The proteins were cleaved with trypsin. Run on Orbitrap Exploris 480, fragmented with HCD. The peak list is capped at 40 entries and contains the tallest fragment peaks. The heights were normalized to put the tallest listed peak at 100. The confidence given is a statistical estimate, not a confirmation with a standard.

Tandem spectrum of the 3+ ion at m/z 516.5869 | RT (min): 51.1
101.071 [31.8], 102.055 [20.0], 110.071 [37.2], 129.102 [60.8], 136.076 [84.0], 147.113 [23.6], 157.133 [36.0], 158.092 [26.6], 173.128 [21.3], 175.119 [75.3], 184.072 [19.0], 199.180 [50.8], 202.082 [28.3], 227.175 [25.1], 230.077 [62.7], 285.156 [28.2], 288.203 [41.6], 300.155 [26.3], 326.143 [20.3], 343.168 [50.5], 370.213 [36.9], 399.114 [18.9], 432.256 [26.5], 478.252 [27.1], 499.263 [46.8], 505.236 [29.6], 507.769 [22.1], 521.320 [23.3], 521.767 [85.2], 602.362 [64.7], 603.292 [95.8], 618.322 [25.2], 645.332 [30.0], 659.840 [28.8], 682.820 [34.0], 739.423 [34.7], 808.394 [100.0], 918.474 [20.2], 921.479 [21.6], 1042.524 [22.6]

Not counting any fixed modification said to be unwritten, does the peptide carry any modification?
No, none.

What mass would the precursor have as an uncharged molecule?
The calculation (m/z − 1.00728) × 3 returns 1546.739 Da.

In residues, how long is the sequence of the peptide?
14 amino acid residues.

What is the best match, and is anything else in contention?
NDLYSSEHGIGSIR (firm, 99%)

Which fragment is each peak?
| m/z | ion |
|---|---|
| 102.055 | Imm-E |
| 110.071 | Imm-H |
| 136.076 | Imm-Y |
| 158.092 | y1-NH3 |
| 175.119 | y1 |
| 202.082 | a2 |
| 230.077 | b2 |
| 288.203 | y2 |
| 370.213 | y7(2+) |
| 432.256 | y4 |
| 478.252 | y9(2+) |
| 521.767 | y10(2+) |
| 602.362 | y6 |
| 603.292 | y11(2+) |
| 659.840 | y12(2+) |
| 739.423 | y7 |
| 1042.524 | y10 |

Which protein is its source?
Peptidylprolyl isomerase (DWX27_04350, A0AAQ0LQM7, Bacteroides intestinalis), residues 512 to 525; number of other genes with the same peptide: 5.

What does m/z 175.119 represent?
Ion y1 is the peak at m/z 175.119: the last residue (R), charge 1+.

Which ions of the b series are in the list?
b2.